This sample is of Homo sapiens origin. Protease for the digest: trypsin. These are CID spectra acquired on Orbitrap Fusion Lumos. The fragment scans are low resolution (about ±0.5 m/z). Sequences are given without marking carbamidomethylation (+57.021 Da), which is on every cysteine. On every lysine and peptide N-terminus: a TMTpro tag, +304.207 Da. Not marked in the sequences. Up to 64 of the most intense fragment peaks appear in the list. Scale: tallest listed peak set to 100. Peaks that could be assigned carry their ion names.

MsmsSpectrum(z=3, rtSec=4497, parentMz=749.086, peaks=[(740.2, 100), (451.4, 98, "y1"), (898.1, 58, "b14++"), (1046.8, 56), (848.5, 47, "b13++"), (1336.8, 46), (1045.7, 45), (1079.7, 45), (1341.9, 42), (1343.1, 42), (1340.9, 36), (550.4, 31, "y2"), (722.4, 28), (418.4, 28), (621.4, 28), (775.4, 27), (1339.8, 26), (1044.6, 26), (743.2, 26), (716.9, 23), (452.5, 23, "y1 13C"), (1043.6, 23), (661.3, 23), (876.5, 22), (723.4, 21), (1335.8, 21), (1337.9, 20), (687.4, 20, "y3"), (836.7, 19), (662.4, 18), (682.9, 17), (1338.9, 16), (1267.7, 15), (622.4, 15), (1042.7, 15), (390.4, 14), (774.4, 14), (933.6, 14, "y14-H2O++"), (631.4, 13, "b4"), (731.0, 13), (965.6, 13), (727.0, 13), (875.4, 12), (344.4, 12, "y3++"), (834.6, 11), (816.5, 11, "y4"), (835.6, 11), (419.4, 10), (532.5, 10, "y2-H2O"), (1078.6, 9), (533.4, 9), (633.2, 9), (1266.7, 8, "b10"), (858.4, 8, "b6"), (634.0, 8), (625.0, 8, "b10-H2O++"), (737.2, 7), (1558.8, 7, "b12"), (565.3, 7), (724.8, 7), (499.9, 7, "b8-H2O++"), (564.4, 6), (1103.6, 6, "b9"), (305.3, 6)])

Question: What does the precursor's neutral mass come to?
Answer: (m/z − 1.00728) × 3 = 2244.236 Da.

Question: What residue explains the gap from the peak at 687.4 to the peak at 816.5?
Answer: The gap equals 129.1 and corresponds to glutamate (E), which has a residue mass of 129.0.

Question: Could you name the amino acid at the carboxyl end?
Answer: Lysine, written K.

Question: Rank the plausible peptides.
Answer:
1) GVGLLNTGSYYEHVK	99%

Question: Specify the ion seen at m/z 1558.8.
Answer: m/z 1558.8 corresponds to b12, i.e. the first 12 residues (GVGLLNTGSYYE), charge 1+.

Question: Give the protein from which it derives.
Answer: Cyclic GMP-AMP synthase (CGAS, Q8N884), residues 205 to 219.

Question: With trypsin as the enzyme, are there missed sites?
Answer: Zero missed sites.